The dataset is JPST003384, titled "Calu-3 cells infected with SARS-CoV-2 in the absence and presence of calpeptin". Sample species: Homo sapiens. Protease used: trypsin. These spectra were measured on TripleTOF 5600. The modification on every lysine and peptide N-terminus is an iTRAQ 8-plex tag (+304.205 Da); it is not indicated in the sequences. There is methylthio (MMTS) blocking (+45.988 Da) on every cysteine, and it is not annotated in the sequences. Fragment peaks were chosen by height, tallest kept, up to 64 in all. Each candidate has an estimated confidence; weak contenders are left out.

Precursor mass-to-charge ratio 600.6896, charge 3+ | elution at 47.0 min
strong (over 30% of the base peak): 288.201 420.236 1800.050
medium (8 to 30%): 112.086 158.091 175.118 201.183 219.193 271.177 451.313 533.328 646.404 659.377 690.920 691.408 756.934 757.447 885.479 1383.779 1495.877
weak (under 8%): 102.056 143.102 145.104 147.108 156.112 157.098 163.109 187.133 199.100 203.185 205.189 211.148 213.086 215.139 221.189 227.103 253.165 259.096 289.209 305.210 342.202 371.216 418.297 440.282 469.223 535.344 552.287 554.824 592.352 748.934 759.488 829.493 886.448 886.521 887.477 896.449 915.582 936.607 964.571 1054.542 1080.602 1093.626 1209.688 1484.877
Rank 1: DILLRPELEELR (0.99)
Elemental formula: C73[13C]7H138N21[15N]O24
Calculated monoisotopic mass: 1799.0460 Da
Precursor mass error: +0.6 ppm
Intensity explained: 58%
Bonds covered: 8 of 11
Organism: Homo sapiens
Interpreted peaks:
y1: 175.118
y2: 288.201
y5: 659.377
y7: 885.479
y11^2+: 690.920
b1: 420.236
b2: 533.328
b3: 646.404
b4: 759.488
b5: 915.582
b10^2+: 756.934
y1-NH3: 158.091
y2-NH3: 271.177
parent: 1800.050
immonium R-NH3: 112.086
whole tag: 305.210